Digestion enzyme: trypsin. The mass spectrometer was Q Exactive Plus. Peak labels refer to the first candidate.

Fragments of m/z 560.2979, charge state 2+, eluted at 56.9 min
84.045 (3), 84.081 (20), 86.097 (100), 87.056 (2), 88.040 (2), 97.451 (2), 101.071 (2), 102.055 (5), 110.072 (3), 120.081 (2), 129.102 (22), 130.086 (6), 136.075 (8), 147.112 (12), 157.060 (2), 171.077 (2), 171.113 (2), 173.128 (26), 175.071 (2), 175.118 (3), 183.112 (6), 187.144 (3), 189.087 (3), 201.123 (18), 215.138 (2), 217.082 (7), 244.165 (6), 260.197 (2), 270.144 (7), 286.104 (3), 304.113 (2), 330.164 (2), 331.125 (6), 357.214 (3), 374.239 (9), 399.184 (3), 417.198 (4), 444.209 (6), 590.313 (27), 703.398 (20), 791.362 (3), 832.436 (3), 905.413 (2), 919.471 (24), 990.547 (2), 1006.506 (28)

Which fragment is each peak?
147.112 -> y1, 260.197 -> y2, 374.239 -> y3, 590.313 -> y5, 703.398 -> y6, 832.436 -> y7, 919.471 -> y8, 1006.506 -> y9, 201.123 -> b2, 417.198 -> b4, 129.102 -> y1-H2O, 130.086 -> y1-NH3, 357.214 -> y3-NH3, 183.112 -> b2-H2O, 270.144 -> b3-H2O, 399.184 -> b4-H2O, 173.128 -> a2, 157.060 -> internal-SS-H2O, 175.071 -> internal-SS, 189.087 -> internal-SE-CO, 217.082 -> internal-SE, 286.104 -> internal-SSE-H2O, 304.113 -> internal-SSE, 330.164 -> internal-SEI, 331.125 -> internal-SEN, 444.209 -> internal-ISEN, 84.045 -> imm(E-H2O), 84.081 -> imm(K-NH3), 86.097 -> imm(L/I), 87.056 -> imm(N), 102.055 -> imm(E)

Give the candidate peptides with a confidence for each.
ISSEISENIK
Match confidence: 99%

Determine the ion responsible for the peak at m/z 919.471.
Identity of m/z 919.471: y8 - the last 8 residues (SEISENIK), charge 1+.

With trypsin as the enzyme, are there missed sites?
No missed sites.